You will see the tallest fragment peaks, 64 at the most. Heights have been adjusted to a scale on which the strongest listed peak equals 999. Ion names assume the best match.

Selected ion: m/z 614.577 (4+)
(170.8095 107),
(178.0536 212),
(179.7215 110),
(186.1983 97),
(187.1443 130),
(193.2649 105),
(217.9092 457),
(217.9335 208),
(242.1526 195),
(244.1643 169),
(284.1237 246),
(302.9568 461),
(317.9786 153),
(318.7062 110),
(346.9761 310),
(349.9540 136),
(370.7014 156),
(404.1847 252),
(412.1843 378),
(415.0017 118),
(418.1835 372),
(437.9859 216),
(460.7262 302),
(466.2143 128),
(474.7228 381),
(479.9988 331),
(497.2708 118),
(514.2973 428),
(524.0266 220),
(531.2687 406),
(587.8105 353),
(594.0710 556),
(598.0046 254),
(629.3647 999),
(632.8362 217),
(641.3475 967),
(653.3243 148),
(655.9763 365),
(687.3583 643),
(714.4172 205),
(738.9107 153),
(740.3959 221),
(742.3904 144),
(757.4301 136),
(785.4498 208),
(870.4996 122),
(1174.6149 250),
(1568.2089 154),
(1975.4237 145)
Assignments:
* 629.3647 = y5
* 757.4301 = y6 +Q
* 870.4996 = y7 +I
* 641.3475 = y11(2+)
* 418.1835 = b8(2+)
* 474.7228 = b9(2+) +L
* 531.2687 = b10(2+) +L
* 1174.6149 = b11 +L
* 587.8105 = b11(2+)
* 514.2973 = y4-18
* 740.3959 = y6-17
* 370.7014 = y6-17(2+)
* 632.8362 = y11-17(2+)
* 466.2143 = b9-17(2+)
* 284.1237 = PGE internal
* 412.1843 = PGEQ internal
* 653.3243 = PGEQIQ internal
Likeliest peptide: GNGHFQGHLLLPGEQIQPKQEK [0.90]
Modifications: none
Molecular formula: C109H171N33O32
Calculated mass: 2454.2768 Da
Matched intensity: 45%
Bonds covered: 7 of 21
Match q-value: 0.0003
From protein: MAX gene-associated protein (MGA, Q8IWI9)
Position in protein: 2266-2287

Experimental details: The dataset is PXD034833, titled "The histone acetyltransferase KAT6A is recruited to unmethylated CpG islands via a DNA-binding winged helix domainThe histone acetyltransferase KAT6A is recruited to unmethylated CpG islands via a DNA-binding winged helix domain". The sample is from Homo sapiens. The sample: strain: HEK293; material: cells; extract: FLAG immunoprecipitation. Peptides were generated by digestion with trypsin. Precursors were fragmented using HCD; instrument: Q Exactive HF.